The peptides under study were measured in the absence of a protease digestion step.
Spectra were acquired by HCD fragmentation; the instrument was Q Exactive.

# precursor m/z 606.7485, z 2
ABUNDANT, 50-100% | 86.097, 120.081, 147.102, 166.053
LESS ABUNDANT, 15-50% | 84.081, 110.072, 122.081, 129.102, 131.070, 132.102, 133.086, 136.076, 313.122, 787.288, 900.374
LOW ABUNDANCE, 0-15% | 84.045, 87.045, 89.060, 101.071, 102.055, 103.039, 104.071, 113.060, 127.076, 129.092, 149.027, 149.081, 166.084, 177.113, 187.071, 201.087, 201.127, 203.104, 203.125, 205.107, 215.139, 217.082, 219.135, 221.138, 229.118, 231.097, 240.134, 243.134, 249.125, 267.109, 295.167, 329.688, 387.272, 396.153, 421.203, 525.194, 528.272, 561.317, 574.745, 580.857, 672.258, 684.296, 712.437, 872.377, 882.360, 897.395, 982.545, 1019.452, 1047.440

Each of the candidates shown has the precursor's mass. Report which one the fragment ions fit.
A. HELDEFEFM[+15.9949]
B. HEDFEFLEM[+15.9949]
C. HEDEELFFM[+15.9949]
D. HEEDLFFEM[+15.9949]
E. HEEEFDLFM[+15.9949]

E: HEEEFDLFM[+15.9949].

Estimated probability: 99%
Peak assignments: y1+ at 166.053 | y2+ at 313.122 | b2+ at 267.109 | b3+ at 396.153 | b4+ at 525.194 | b5+ at 672.258 | b6+ at 787.288 | b7+ at 900.374 | b8+ at 1047.440 | y2-CH4SO+ at 249.125 | b7-H2O+ at 882.360 | a7+ at 872.377 | a8+ at 1019.452 | p-CH4SO++ at 574.745 | int. DL at 229.118 | immonium E-H2O at 84.045 | immonium L/I at 86.097 | immonium E at 102.055 | immonium H at 110.072 | immonium F at 120.081